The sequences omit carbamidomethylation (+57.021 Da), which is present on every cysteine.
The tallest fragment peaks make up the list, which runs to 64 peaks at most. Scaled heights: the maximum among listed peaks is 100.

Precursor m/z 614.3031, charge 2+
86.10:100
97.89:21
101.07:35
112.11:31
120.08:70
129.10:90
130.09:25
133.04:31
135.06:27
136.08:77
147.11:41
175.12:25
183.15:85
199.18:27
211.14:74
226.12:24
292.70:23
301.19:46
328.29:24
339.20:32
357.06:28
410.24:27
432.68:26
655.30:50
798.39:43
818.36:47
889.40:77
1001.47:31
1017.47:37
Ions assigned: 175.12 = y1; 655.30 = y5; 818.36 = y6; 889.40 = y7; 1017.47 = y8; 211.14 = b2; 339.20 = b3; 410.24 = b4; 112.11 = a1; 183.15 = a2; 86.10 = immonium L/I; 101.07 = immonium Q; 136.08 = immonium Y
First choice: (+26)-LAQAYYESTR
How sure: more likely than not

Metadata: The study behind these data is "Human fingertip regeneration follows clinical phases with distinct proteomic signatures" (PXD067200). Species: Homo sapiens. Sample details: material: wound fluid; clinical group: fingertip amputation wound; treatment: silicone finger cap. Protein cleavage by trypsin. For these measurements the instrument was Q Exactive HF.